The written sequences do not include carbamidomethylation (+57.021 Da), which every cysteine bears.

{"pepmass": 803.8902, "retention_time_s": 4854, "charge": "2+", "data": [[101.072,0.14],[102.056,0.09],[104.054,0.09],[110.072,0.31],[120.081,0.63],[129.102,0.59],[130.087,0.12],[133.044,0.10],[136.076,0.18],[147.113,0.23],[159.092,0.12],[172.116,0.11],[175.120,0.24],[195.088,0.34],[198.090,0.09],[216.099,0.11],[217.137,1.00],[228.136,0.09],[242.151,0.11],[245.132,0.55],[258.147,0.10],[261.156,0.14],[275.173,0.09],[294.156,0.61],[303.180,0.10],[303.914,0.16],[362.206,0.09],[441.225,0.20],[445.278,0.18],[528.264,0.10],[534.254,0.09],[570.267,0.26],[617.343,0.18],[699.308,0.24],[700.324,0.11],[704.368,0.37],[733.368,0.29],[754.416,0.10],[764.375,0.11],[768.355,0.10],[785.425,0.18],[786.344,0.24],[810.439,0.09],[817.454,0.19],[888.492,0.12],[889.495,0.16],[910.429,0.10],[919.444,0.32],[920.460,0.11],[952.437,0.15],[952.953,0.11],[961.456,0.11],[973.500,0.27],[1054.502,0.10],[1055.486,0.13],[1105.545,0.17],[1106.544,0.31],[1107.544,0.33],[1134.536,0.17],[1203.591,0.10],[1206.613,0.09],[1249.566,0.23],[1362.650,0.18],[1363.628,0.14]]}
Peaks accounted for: 147.113 is y1 +K, 275.173 is y2 +Q, 445.278 is y4 +GL, 733.368 is y6 +CQ, 919.444 is y7 +W, 1134.536 is y9 +SQ, 1249.566 is y10 +D, 1362.650 is y11 +L, 245.132 is b2 +MI, 129.102 is y1-18, 130.087 is y1-17, 258.147 is y2-17, 217.137 is a2, 101.072 is Imm-Q, 104.054 is Imm-M, 133.044 is Imm-C(cam), 159.092 is Imm-W
Candidate: MILDSQWCQGLQK
Confidence: almost certain
Alternative assignments: nothing close
Mods: only the fixed ones
Calculated monoisotopic mass: 1605.7643 Da
Precursor error: +0.9 ppm
Intensity explained: 35%
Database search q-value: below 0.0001
Organism: Mus musculus
Measured neutral mass: 1605.766 Da
Order not shown by the fragments: M1-I2, S5-Q6, C8-Q9, G10-L11
Likely co-fragmented peptide: FLHDPSATQGFVGCALSSNIQR, 3+, precursor 802.39. Ions: 175.120 is y1, 303.180 is y2, 704.368 is y6, 817.454 is y7, 888.492 is y8, 1054.502 is b10, 1105.545 is y10

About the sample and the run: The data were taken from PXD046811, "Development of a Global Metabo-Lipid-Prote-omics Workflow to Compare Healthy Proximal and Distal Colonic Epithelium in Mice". Taxon: Mus musculus. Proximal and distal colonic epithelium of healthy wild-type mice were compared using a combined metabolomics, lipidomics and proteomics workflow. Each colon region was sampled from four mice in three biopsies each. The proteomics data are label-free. Experimental condition: genotype: wild type; health: healthy. The proteins were cleaved with trypsin. Tandem mass spectra were obtained on Q Exactive HF-X by means of HCD fragmentation.